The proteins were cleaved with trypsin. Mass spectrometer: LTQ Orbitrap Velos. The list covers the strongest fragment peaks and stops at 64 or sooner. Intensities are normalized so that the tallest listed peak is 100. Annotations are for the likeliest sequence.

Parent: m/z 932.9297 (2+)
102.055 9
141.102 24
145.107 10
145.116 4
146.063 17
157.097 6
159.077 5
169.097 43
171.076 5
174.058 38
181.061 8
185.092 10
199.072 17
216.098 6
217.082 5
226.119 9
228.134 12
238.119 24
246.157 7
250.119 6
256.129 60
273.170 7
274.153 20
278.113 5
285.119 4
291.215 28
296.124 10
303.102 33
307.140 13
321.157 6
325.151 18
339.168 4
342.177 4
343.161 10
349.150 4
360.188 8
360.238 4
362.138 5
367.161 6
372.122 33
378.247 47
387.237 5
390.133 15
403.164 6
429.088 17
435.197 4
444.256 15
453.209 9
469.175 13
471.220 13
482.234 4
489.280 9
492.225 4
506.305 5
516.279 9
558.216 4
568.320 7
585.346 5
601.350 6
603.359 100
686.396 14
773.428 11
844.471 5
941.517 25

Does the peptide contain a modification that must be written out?
Yep: acetylation on the N-terminus, oxidation on M12 and an iTRAQ 4-plex tag on K16.

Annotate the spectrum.
- y4, 603.359
- int SPA, 256.129
- y2, 378.247
- b1, 174.058
- b3-H2O, 372.122
- b2, 303.102
- y1, 291.215
- y8-CH4SO, 941.517
- int SPA-H2O, 238.119
- a1, 146.063
- b3, 390.133
- y5-CH4SO, 686.396
- b4-H2O, 469.175
- int PASSQ, 471.220
- y6-CH4SO, 773.428
- int SPAS, 343.161
- y3-NH3, 489.280
- Imm-E, 102.055
- int PASM(+15.99), 403.164
- y3, 506.305
- a3, 362.138
- y4-H2O, 585.346
- y7-CH4SO, 844.471
- y2-H2O, 360.238

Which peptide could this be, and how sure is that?
1) (+42.01)-MESPASSQPASM(+15.99)PQSK(+144.10) (0.99)

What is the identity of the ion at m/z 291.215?
Ion: y1. m/z: 291.215. Corresponds to the last residue (K), charge 1+.

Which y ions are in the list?
y1, y2, y3 and y4.